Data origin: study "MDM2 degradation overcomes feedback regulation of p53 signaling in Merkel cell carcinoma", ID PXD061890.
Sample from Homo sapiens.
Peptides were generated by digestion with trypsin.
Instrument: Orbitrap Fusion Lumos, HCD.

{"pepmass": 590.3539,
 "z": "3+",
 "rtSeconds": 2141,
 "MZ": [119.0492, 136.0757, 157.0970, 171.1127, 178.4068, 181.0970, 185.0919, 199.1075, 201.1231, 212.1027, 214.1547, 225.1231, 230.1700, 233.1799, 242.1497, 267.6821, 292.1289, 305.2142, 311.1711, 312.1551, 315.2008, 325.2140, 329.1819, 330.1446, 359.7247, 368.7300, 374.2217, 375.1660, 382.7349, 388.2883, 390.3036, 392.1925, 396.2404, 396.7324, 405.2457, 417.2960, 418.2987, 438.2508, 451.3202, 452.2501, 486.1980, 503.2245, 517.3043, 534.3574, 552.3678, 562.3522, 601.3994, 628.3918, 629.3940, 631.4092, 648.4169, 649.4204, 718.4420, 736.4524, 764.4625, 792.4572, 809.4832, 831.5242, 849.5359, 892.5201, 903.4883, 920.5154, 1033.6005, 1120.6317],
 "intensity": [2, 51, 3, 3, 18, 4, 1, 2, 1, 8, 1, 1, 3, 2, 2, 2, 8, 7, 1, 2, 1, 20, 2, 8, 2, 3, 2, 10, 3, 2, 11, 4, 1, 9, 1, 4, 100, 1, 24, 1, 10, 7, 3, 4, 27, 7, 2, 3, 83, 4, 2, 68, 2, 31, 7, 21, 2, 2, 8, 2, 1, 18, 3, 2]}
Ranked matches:
* [TMTpro]-IPNYQLSPTK[TMTpro] (prob. 0.99)
Modifications: a TMTpro tag on the N-terminus and a TMTpro tag on K10; Formula: C69[13C]14H135N15[15N]4O22; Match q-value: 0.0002; Protein's organism: Homo sapiens; Precursor neutral mass: 1768.040 Da; Order not shown by the fragments: P2-N3
Annotation: imm Y 136.0757, internal SP-CO 157.0970, internal PT-CO 171.1127, internal PT-H2O 181.0970, internal SP 185.0919, internal PT 199.1075, internal LS 201.1231, internal PN 212.1027, internal QL-CO 214.1547, internal QL 242.1497, y2-H2O(2+) 267.6821, internal YQ 292.1289, intact tag 305.2142, internal QLS-H2O 311.1711, y3(2+) 325.2140, internal QLS 329.1819, y4-H2O(2+) 359.7247, y4(2+) 368.7300, internal PNY 375.1660, a1 390.3036, b1 418.2987, y1 451.3202, internal PNYQ 503.2245, y2-H2O 534.3574, y2 552.3678, a3 601.3994, b3 629.3940, y3-H2O 631.4092, y3 649.4204, y4-H2O 718.4420, y4 736.4524, a4 764.4625, b4 792.4572, y5-H2O 831.5242, y5 849.5359, a5 892.5201, b5-NH3 903.4883, b5 920.5154, b6 1033.6005, b7 1120.6317